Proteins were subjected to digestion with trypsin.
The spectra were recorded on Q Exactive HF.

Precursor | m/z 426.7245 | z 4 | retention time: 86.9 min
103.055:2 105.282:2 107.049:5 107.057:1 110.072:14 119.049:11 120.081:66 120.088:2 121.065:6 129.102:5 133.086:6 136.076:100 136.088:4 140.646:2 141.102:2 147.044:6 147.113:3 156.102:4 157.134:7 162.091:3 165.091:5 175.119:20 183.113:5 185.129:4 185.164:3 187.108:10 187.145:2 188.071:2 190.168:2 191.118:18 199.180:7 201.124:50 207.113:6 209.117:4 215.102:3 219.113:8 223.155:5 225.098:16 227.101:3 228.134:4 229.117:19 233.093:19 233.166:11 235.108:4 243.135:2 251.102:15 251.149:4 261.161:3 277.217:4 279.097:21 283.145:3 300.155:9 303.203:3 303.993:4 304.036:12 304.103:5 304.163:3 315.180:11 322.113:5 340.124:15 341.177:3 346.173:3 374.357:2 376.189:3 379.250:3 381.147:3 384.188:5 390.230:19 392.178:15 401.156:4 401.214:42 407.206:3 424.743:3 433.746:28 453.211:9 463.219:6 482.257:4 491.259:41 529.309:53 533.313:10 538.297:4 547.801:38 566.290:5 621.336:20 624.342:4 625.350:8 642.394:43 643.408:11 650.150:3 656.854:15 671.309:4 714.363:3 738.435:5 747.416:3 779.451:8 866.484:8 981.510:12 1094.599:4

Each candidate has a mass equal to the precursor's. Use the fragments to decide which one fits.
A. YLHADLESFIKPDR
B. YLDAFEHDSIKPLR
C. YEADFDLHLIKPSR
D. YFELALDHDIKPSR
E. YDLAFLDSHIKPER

Best fit: E

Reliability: confident
Assigned peaks: [(110.072, "immonium H"), (120.081, "immonium F"), (136.076, "immonium Y"), (157.134, "int(LA-CO)"), (175.119, "y1"), (185.129, "int(LA)"), (191.118, "int(AF-CO)"), (201.124, "int(DL-CO)"), (219.113, "int(AF)"), (223.155, "int(HI-CO)"), (225.098, "int(SH)"), (227.101, "int(PE)"), (229.117, "int(DL)"), (233.166, "int(FL-CO)"), (251.102, "a2"), (251.149, "int(HI)"), (261.161, "int(FL)"), (279.097, "b2"), (300.155, "int(DLA)"), (304.163, "y2"), (322.113, "int(DSH-H2O)"), (340.124, "int(DSH)"), (376.189, "int(FLD)"), (384.188, "y3-NH3"), (390.230, "y6++"), (392.178, "b3"), (401.214, "y3"), (424.743, "y7-H2O++"), (433.746, "y7++"), (453.211, "int(LDSH)"), (463.219, "b4"), (482.257, "y8-H2O++"), (491.259, "y8++"), (529.309, "y4"), (547.801, "y9++"), (621.336, "y10++"), (642.394, "y5"), (656.854, "y11++"), (779.451, "y6"), (866.484, "y7"), (981.510, "y8"), (1094.599, "y9")]